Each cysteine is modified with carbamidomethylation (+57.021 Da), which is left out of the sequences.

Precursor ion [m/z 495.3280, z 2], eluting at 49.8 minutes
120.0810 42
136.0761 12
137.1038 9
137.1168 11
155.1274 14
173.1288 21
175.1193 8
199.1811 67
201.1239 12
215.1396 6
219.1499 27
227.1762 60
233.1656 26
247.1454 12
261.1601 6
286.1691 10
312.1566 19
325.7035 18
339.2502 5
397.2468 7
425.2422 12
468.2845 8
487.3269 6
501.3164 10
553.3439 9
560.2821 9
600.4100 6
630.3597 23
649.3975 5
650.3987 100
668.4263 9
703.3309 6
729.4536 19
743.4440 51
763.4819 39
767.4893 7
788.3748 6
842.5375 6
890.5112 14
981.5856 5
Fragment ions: {"155.13": "y1 +K(+8.01)", "553.34": "y5", "650.40": "y6 +P", "325.70": "y6^2+", "763.48": "y7 +L", "227.18": "b2 +LL", "137.12": "y1-H2O", "199.18": "a2", "173.13": "int TV-CO", "201.12": "int TV"}
Suggested sequence: LLLPTPTVK(+8.01) (99%)
PTMs: a heavy SILAC label on K9; Molecular formula: C41[13C]6H84N8[15N]2O12; Matched intensity: 48%; Bond coverage: 4 of 8; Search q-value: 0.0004; Neutral mass: 988.641 Da; Stretches of unproven order: T5-V8

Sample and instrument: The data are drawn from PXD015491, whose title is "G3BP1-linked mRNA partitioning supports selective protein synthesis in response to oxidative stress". The sample under study is from Homo sapiens. Sample conditions: strain: PC-3; material: cells; extract: streptavidin pull-down of APEX-biotinylated proteins; silac mix: light empty-vector APEX control and heavy APEX-G3BP1. The enzyme used for digestion was trypsin. Instrument = Orbitrap Fusion Lumos; fragmentation = HCD.